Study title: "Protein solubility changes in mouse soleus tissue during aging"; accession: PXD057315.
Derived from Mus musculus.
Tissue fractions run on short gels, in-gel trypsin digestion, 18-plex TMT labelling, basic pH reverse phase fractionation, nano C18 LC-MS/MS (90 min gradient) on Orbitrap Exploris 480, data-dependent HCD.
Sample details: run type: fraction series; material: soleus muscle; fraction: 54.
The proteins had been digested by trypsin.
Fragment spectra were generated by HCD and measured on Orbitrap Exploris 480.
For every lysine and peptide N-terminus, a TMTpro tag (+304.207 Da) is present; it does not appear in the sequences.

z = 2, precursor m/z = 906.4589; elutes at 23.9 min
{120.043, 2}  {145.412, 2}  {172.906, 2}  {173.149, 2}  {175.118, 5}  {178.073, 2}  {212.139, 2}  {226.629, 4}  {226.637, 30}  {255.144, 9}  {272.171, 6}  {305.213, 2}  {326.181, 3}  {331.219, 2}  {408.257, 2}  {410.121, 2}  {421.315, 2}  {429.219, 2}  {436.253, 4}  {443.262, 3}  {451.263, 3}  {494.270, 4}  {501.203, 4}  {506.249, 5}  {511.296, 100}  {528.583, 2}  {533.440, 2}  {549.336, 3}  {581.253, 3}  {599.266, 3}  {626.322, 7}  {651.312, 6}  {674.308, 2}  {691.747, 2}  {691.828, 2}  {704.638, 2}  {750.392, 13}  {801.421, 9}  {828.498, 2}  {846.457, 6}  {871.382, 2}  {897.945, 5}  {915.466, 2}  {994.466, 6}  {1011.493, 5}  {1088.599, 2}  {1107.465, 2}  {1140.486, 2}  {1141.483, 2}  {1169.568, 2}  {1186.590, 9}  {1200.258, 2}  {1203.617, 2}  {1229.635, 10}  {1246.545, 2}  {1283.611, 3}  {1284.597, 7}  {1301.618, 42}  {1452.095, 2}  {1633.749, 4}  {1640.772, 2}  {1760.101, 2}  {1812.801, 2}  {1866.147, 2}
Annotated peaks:
175.118,y(1) +R
272.171,y(2) +P
511.296,y(5) +PAA
626.322,y(6) +D
1011.493,y(9) +NRD
506.249,y(9)^2
436.253,b(1) +M
549.336,b(2) +L
801.421,b(4) +HD
915.466,b(5) +N
1186.590,b(7) +RD
1301.618,b(8) +D
651.312,b(8)^2
255.144,y(2)-17
326.181,y(3)-17
494.270,y(5)-17
994.466,y(9)-17
1246.545,y(11)-17
1169.568,b(7)-17
1283.611,b(8)-18
1284.597,b(8)-17
408.257,a(1)
897.945,p-17^2
501.203,DNRD internal
305.213,intact tag
Peptide matches:
1. MLHDNRDDPAAPR: confident
PTMs: only the fixed ones
Elemental formula: C69[13C]7H123N23[15N]2O24S
Error: -2.0 ppm
Explained intensity: 65%
Bond coverage: 8 of 12
Organism: Mus musculus
Neutral mass: 1810.903 Da
Stretches of unproven order: H3-D4, R6-D7, P9-A11